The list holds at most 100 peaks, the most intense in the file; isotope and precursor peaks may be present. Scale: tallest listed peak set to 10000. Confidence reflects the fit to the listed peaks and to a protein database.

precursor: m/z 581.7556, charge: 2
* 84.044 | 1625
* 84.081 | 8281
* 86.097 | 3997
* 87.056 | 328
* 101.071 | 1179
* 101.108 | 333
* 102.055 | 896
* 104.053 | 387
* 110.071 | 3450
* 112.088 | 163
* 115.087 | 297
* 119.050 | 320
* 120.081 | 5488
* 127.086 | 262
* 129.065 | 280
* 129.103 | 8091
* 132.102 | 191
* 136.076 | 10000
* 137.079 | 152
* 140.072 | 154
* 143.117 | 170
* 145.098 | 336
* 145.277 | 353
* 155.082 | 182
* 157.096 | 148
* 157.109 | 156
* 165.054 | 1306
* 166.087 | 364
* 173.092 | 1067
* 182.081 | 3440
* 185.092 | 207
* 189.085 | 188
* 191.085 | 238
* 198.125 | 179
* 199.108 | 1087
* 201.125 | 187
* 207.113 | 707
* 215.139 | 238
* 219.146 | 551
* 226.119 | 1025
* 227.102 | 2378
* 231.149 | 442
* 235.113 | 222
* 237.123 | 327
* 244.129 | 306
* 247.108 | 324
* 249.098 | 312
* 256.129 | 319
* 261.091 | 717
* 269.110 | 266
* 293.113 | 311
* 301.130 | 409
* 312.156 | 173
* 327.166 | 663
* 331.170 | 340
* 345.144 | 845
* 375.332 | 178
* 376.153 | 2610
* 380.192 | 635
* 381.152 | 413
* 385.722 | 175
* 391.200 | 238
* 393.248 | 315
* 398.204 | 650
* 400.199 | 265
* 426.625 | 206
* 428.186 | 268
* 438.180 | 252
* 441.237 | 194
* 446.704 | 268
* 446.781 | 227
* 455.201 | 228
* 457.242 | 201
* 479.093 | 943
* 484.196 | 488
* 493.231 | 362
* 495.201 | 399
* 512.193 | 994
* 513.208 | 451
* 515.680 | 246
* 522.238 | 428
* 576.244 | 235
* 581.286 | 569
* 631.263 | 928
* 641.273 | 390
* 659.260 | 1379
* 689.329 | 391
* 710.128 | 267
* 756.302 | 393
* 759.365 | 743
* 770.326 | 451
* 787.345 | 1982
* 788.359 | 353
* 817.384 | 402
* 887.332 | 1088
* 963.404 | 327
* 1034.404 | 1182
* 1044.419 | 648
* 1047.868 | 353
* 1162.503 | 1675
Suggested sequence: KFMDQHPEM
Assignment confidence: 0.99
Runners-up: -
Theoretical neutral mass: 1161.4947 Da
Mass error: +1.7 ppm
Explained intensity: 38%
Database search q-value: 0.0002
Protein match: Nuclear migration protein nudC (NUDC, Q9Y266)
Position in protein: 315-323
Taxon: Homo sapiens
Precursor neutral mass: 1161.497 Da
Order taken from the database: P7-M9
Peak assignments:
  84.081 K-17 immonium
  120.081 F immonium
  110.071 H immonium
  376.153 y(3)
  787.345 b(6)
  1162.503 precursor
  84.044 E-18 immonium
  1034.404 y(8)
  101.071 Q immonium
  887.332 y(7)
  512.193 int(MDQH)
  102.055 E immonium
  261.091 y(2)-18
  770.326 b(6)-17
  513.208 y(4)
  522.238 b(4)
  381.152 int(DQH)
  495.201 y(4)-18
  756.302 y(6)
  641.273 y(5)
  104.053 M immonium
  101.108 a(1)

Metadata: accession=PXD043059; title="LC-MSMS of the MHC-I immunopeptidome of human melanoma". The specimen is from Homo sapiens. Sample conditions: extract: MHC class I immunoprecipitated peptides. Digestion enzyme: none used. Spectra from orbitrap.